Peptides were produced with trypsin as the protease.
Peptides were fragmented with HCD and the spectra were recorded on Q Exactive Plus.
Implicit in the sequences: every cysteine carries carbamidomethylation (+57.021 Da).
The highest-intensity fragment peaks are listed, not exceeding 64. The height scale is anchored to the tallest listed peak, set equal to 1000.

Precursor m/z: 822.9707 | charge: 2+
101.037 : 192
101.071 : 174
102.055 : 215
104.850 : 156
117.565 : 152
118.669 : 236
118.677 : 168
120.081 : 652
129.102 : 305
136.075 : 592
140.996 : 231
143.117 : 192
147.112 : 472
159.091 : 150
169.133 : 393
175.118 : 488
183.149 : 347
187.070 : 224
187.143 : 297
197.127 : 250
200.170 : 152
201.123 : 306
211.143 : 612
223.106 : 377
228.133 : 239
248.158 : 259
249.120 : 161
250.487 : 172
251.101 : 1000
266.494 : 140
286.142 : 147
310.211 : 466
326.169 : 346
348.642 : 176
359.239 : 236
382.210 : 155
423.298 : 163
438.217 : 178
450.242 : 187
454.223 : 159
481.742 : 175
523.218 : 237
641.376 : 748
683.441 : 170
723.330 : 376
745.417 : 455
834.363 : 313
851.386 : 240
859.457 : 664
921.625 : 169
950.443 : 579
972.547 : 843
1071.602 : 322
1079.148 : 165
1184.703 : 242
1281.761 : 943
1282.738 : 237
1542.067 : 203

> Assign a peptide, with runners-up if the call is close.
SYLPLVINGITDAIR
Certainty: 0.99

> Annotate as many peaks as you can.
136.075 -> immonium Y | 175.118 -> y1 | 223.106 -> a2 | 251.101 -> b2 | 310.211 -> internal-PLV | 359.239 -> y3 | 423.298 -> internal-LPLV | 641.376 -> y12^2 | 745.417 -> y7 | 859.457 -> y8 | 972.547 -> y9 | 1071.602 -> y10 | 1184.703 -> y11 | 1281.761 -> y12

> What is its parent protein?
GDSL esterase/lipase (AXG93_1504s1270, A0A176VNT9), residues 185 to 199.

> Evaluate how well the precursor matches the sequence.
Computed m/z 822.9696, giving +1.3 ppm error.

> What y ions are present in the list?
y1, y3, y7, y8, y9, y10, y11 and y12.

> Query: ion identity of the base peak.
The identity of the m/z 251.101 peak is b2: the first 2 residues (SY), charge 1+.